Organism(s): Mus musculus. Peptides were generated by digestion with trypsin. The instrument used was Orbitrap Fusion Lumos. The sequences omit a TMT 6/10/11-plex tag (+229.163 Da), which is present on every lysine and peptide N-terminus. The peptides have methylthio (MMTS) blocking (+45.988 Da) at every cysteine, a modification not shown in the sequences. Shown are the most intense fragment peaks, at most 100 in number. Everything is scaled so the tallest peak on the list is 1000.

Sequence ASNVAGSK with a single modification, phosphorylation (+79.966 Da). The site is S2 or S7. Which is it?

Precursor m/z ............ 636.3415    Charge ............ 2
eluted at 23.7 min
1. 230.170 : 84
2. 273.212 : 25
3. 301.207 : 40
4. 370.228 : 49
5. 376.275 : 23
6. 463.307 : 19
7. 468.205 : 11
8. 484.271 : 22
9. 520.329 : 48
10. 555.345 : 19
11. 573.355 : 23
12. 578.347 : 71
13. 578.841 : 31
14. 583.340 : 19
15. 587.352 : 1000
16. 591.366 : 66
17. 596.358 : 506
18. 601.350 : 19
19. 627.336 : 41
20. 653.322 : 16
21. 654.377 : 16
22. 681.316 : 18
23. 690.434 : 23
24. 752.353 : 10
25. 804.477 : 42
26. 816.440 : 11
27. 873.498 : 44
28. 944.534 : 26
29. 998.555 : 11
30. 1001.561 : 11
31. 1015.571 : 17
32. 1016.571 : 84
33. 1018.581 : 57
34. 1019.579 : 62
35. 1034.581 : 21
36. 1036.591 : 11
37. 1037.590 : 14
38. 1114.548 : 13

AS[Phospho]NVAGSK, modified at S2. Modification at S2 explains y3 at 520.329, y4 at 591.366 and y6 at 804.477; modification at S7 does not.

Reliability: confident
Identified fragments:
230.170,cleaved tag
273.212,a1
301.207,b1
370.228,b2-H3PO4
376.275,y1
463.307,y2
468.205,b2
484.271,b3-H3PO4
520.329,y3
573.355,y4-H2O
583.340,b4-H3PO4
587.352,p-H3PO4^2
591.366,y4
627.336,p-H2O^2
653.322,a4
654.377,b5-H3PO4
681.316,b4
690.434,y5
752.353,b5
804.477,y6
873.498,y7-H3PO4